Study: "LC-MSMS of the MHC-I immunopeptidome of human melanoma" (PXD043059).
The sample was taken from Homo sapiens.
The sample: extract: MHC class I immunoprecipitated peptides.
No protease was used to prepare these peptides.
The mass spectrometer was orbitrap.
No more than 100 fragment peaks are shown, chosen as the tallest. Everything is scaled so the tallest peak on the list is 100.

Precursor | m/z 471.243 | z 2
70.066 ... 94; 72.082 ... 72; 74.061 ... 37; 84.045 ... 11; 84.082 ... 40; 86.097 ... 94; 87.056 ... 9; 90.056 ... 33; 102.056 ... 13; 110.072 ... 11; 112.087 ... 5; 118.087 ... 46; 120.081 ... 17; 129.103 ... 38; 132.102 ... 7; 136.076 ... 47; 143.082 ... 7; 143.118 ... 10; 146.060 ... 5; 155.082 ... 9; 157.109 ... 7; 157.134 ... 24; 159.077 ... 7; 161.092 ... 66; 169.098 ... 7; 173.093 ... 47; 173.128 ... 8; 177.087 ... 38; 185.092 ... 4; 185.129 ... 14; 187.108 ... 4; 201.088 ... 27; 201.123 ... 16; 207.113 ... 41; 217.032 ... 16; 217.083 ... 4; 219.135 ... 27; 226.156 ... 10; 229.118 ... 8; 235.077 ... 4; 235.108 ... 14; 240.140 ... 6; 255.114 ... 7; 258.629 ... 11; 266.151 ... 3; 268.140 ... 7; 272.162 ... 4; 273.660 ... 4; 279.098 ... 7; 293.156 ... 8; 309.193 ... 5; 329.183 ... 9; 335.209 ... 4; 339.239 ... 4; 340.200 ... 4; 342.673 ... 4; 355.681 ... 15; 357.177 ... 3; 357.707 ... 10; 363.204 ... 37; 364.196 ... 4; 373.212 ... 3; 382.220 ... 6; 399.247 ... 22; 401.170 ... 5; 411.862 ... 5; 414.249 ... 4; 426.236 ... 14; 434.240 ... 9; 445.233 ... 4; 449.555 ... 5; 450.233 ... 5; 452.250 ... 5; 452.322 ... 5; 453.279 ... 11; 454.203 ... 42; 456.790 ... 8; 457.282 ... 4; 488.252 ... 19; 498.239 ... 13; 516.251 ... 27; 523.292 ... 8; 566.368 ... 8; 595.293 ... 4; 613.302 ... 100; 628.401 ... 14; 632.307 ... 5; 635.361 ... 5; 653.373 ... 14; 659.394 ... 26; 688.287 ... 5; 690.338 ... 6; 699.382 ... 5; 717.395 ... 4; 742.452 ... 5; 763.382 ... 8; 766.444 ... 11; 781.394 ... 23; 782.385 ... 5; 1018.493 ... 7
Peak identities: 90.056 y1 | 161.092 y2 | 329.183 y4 | 426.236 y5 | 523.292 y6 | 185.129 b2 | 516.251 b5 | 613.302 b6 | 781.394 b8 | 143.082 y2-H2O | 452.250 b5-CH4SO | 498.239 b5-H2O | 595.293 b6-H2O | 717.395 b8-CH4SO | 763.382 b8-H2O | 157.134 a2 | 488.252 a5 | 266.151 PPA internal | 363.204 PPPA internal | 434.240 PPPAA internal | 70.066 imm P | 86.097 imm L/I
Top candidate: ALM(+15.99)SPPPAAA
Chance of being right: 0.99
Formula: C41H68N10O13S; Calculated mass: 940.4688 Da; Explained intensity: 38%; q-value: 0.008; From protein: Forkhead box protein F2 (FOXF2, Q12947); Protein positions: 26-35; Taxon: Homo sapiens; Measured neutral mass: 940.471 Da